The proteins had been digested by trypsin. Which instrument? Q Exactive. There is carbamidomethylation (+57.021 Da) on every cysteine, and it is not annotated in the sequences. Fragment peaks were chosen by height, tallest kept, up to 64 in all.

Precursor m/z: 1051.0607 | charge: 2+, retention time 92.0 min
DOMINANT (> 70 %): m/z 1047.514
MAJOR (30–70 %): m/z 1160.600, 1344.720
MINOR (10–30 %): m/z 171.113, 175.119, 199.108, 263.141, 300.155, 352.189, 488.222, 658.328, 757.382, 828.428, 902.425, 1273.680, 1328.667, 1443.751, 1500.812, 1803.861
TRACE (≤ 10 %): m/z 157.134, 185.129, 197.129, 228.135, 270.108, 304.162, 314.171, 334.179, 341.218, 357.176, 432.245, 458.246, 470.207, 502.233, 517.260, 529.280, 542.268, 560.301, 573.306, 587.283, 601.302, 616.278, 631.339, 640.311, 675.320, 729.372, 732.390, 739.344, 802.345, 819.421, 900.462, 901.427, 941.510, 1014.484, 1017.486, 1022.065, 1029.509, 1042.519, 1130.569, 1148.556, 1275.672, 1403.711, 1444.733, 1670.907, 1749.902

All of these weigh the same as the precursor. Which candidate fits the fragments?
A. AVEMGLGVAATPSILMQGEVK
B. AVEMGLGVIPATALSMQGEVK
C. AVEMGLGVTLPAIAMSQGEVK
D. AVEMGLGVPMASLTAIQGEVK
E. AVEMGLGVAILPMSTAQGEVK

Best fit: E
Matches among the b and y ions: 13 for A, 11 for B, 12 for C, 11 for D and 18 for E.

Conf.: firm, 99%
Matched peaks: y4 432.245, y5 560.301, y6 631.339, y7 732.390, y8 819.421, y10 1047.514, y11 1160.600, y12 1273.680, y13 1344.720, y15 1500.812, y17 1670.907, b2 171.113, b3 300.155, b5 488.222, b6 601.302, b7 658.328, b9 828.428, b10 941.510, y10-H2O 1029.509, b5-H2O 470.207, b7-H2O 640.311, a6 573.306, int AI-CO 157.134, int AI 185.129, int GLG 228.135, int LGVA 341.218, int PMSTAQ 616.278